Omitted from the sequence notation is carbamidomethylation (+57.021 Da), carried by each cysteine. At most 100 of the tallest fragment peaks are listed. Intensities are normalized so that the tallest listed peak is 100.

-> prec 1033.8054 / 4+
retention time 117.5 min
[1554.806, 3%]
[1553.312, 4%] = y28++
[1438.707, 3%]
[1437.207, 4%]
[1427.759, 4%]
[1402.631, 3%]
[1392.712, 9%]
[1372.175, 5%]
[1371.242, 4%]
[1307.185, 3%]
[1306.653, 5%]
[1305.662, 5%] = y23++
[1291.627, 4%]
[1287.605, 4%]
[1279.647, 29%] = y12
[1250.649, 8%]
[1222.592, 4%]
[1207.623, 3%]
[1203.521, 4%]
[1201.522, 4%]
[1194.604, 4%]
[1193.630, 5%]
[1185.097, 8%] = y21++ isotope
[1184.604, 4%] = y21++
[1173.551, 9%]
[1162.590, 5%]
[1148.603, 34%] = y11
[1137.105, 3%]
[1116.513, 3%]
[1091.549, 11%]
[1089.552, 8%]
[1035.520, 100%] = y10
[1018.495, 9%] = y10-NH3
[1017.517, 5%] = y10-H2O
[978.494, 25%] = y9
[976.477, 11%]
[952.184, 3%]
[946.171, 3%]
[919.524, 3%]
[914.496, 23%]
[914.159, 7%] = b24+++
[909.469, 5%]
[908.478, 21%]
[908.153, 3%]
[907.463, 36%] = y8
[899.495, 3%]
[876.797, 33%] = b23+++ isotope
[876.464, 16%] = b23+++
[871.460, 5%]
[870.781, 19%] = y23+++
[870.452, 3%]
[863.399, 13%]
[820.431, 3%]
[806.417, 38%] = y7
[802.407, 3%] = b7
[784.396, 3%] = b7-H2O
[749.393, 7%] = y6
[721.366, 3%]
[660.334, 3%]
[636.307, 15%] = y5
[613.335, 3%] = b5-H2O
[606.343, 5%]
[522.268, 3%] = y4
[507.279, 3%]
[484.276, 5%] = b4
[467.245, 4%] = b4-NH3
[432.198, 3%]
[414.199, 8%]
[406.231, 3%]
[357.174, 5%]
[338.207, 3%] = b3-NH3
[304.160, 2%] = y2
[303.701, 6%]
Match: QIIEFGNPKPLLATEIPEREHVDLIMLGATGLNAFER 0.90
Modifications: none
Molecular formula: C186H299N49O55S
Precursor mass error: +2.4 ppm
Share of listed intensity explained: 62%
Backbone bonds with an ion: 17 of 36
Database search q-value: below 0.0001
Protein match: Universal stress protein (IGS65_009305, A0AAX1K329)
Protein positions: 85-121
Neutral mass: 4131.192 Da
Residues the ladder does not order: Q1-E4, F5-N7, P8-K9, P10-T14, E15-I16, P17-D23, A34-F35, E36-R37

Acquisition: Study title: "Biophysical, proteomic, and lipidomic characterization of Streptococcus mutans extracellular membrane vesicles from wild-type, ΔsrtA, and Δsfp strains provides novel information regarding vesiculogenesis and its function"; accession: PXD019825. Sample from Streptococcus mutans serotype C. The peptides result from digestion with trypsin. Which instrument? Q Exactive HF.